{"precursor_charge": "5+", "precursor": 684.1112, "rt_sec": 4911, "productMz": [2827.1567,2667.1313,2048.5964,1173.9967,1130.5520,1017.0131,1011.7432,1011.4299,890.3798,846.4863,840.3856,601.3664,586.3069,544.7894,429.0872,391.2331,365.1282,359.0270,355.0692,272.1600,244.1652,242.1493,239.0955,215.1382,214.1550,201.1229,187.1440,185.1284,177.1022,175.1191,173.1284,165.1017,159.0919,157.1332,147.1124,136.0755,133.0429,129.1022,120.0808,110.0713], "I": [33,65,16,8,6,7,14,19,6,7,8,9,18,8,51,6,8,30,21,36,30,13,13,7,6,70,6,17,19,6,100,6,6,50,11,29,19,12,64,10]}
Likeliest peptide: SLAIGFC(+57.02)PSHDGGYFMYDC(+57.02)QEKDHPLFPK
P(correct): 90%
Modified residues: carbamidomethylation on C7 and carbamidomethylation on C19
Chemical formula: C154H218N38O45S3
Calculated monoisotopic mass: 3415.5100 Da
Matched intensity: 58%
Cleavages seen: 7 of 28
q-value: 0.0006
Protein match: MIP05510p (CG12973, Q9VP43)
Residues: 1649-1677
Protein's organism: Drosophila melanogaster
Neutral mass: 3415.520 Da
Stretches of unproven order: S1-L2, G5-H24, P25-L26
Assigned peaks:
110.0713: imm(H)
120.0808: imm(F)
129.1022: y1-H2O
133.0429: imm(C(cam))
136.0755: imm(Y)
147.1124: y1
157.1332: int LA-CO
173.1284: a2
185.1284: int LA
201.1229: b2
242.1493: int AIG
244.1652: y2
272.1600: b3
365.1282: int GFC(+57.02)
391.2331: y3
601.3664: y5
1011.4299: y25 3+

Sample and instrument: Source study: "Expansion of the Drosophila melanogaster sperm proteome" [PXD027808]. Sample origin: Drosophila melanogaster. Conditions of this sample: strain: w1118; material: sperm from seminal vesicles; time: 7 days old; medium: cornmeal medium. Peptides were produced with trypsin as the protease. Data acquired on Q Exactive.